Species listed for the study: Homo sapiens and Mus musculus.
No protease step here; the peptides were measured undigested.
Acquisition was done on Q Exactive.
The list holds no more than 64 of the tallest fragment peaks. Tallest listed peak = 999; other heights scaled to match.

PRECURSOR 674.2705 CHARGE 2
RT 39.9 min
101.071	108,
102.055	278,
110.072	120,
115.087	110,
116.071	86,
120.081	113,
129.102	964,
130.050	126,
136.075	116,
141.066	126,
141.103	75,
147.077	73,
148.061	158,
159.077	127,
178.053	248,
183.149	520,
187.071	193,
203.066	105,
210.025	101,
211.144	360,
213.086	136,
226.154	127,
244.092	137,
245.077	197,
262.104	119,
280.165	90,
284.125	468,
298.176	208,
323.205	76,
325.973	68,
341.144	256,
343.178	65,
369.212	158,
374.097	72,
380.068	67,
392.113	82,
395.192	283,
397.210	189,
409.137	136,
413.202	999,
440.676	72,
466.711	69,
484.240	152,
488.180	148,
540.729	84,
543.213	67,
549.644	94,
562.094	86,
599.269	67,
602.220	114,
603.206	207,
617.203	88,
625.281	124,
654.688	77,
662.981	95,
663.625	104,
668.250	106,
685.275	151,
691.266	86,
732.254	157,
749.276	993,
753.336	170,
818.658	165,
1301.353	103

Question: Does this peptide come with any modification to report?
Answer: Yes. To be listed: oxidation on M10.

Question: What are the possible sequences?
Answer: ADPLSDPDQM[Oxidation]NE (prob. 99%)

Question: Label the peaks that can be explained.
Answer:
ion	m/z
Imm-Q	101.071
Imm-E	102.055
y1-H2O	130.050
y1	148.061
a2	159.077
b2	187.071
y2-H2O	244.092
y2-NH3	245.077
y2	262.104
int. PLS-H2O	280.165
b3	284.125
int. PLS	298.176
int. PDQ	341.144
a4	369.212
y3-NH3	392.113
b4	397.210
y3	409.137
int. DPLS	413.202
b5	484.240
int. PDQM[Oxidation]	488.180
b6	599.269
int. PLSDPD	625.281
y6-CH4SO	685.275
y6-NH3	732.254
y6	749.276

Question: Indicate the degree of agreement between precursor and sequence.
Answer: The deviation from the calculated m/z of 674.2721 is -2.4 ppm.

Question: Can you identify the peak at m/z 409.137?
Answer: The peak at m/z 409.137 is assigned to y3, which represents the last 3 residues (MNE), charge 1+.